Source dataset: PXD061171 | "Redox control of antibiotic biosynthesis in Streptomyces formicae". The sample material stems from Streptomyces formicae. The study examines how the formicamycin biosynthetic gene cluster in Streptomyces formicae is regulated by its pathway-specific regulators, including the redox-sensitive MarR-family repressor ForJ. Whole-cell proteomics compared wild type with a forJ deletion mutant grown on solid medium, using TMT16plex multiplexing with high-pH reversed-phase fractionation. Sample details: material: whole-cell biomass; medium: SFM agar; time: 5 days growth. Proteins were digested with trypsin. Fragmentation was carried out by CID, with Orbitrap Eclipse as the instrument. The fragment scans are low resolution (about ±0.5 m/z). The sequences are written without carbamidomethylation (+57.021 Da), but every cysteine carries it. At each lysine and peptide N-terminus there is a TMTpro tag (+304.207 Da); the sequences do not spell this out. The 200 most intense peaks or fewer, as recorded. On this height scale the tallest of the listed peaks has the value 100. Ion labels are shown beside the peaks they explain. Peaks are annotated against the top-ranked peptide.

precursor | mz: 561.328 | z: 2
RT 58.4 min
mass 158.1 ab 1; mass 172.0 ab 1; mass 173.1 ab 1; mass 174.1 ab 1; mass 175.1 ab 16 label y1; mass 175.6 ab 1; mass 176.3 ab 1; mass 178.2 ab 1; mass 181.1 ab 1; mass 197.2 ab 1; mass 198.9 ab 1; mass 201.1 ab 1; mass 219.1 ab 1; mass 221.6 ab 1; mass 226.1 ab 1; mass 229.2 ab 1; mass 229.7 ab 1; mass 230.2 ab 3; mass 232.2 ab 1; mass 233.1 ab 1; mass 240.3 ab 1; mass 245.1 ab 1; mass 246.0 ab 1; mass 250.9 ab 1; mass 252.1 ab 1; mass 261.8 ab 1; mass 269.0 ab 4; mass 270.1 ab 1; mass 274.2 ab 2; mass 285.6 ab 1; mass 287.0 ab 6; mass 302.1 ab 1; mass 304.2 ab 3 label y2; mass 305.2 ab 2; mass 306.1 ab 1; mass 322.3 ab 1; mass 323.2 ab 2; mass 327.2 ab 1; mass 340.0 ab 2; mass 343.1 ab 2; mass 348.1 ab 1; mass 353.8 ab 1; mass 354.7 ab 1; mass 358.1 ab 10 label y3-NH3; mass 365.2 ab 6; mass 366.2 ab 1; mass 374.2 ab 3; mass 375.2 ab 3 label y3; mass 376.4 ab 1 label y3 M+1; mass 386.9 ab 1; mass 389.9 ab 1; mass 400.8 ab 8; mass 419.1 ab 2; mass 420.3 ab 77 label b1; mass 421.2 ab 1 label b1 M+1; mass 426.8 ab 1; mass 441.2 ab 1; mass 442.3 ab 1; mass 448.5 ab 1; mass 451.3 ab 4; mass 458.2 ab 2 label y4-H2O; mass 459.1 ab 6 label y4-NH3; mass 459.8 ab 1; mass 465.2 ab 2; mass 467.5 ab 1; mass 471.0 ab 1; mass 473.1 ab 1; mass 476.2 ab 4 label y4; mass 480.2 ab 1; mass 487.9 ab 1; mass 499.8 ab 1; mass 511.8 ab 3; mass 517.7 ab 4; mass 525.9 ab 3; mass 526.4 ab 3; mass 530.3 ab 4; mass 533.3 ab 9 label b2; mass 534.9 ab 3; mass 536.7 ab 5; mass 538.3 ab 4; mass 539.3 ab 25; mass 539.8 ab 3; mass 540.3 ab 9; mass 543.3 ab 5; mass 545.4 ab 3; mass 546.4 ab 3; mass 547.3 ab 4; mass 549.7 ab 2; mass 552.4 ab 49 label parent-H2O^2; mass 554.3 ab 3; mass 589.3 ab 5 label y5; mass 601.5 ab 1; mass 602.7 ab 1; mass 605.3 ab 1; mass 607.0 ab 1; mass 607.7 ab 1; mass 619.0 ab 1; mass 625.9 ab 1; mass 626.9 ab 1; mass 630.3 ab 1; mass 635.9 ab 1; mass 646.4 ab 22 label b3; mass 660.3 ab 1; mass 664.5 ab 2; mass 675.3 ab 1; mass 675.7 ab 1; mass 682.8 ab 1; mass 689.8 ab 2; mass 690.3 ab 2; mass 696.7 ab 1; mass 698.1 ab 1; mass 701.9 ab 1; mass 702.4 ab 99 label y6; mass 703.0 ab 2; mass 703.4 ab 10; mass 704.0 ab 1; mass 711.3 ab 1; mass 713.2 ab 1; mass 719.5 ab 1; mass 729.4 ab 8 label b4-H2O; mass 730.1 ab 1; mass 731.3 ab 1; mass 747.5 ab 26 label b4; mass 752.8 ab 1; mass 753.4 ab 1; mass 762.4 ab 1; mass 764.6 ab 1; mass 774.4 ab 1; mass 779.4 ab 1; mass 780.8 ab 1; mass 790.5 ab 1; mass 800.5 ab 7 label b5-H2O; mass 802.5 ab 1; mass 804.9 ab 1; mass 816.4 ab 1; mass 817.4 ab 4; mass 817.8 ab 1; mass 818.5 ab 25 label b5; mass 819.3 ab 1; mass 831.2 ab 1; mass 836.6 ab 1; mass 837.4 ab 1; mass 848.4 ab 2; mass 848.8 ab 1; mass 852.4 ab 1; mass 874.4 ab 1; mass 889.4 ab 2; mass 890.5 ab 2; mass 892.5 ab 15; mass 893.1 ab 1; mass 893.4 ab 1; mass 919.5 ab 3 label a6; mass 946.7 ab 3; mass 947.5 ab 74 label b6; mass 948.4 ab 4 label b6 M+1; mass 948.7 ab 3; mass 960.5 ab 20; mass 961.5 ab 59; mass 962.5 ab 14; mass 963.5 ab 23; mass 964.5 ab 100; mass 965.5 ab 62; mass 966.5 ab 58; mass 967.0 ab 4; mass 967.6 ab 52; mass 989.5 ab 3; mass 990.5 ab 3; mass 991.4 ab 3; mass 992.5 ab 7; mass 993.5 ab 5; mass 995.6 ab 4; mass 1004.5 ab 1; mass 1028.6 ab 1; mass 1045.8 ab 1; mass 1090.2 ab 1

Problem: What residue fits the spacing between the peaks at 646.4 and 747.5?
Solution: Observed 101.1, residue mass 101.0, matched to threonine (T).

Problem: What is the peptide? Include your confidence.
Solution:
  DLLTAER [99%]

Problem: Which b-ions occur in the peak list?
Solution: b1, b2, b3, b4, b5 and b6.